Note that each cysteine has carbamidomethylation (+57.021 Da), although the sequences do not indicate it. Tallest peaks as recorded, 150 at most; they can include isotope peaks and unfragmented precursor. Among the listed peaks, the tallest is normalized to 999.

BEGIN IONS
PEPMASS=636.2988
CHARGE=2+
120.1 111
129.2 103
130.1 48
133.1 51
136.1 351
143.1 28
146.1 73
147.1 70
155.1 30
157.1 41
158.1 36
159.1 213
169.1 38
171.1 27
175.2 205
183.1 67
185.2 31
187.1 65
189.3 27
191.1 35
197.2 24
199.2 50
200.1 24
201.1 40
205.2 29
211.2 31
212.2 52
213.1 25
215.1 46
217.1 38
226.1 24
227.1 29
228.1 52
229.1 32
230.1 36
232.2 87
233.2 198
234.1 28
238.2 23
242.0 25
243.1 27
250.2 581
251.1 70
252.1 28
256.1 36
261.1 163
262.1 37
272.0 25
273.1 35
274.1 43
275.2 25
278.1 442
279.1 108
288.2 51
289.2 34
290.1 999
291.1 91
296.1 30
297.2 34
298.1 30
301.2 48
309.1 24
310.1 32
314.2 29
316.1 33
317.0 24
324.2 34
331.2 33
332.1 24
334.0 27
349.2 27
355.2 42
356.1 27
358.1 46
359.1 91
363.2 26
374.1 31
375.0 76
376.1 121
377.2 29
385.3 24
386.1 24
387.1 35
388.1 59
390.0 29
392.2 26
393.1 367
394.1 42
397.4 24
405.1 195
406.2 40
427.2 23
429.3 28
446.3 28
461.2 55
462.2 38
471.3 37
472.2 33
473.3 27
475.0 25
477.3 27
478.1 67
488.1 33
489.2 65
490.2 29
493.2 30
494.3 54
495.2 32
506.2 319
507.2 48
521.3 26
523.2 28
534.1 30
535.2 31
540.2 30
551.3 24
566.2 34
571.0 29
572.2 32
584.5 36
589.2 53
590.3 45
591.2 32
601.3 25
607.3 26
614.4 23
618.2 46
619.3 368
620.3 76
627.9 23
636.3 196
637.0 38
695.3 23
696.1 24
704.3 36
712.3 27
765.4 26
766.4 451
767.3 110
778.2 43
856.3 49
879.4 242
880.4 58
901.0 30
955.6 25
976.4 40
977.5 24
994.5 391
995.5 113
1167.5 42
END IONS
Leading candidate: NYDLFLTN[Deamidated]DR [99%]
Elemental formula: C56H82N14O20; Mass error: +0.1 ppm; Explained intensity: 54%; Observed mass: 1270.583 Da; Stretches of unproven order: N1-Y2, L6-T7
Assigned peaks:
120.1	imm(F)
136.1	imm(Y)
157.1	y1-H2O
175.2	y1
250.2	a2
261.1	b2-NH3
273.1	y2-NH3
278.1	b2
290.1	y2
376.1	b3-NH3
377.2	b3-NH3 13C
387.1	y3-H2O
388.1	y3-NH3
393.1	b3
394.1	b3 13C
405.1	y3
406.2	y3 13C
506.2	y4 or b4
601.3	y5-H2O
619.3	y5
620.3	y5 13C
766.4	y6
767.3	y6 13C
879.4	y7
880.4	y7 13C
976.4	y8-H2O
994.5	y8
995.5	y8 13C

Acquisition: Source species: Plasmodium berghei anka. Experimental condition: strain: ANKA. Fragment m/z values are accurate only to about 0.5.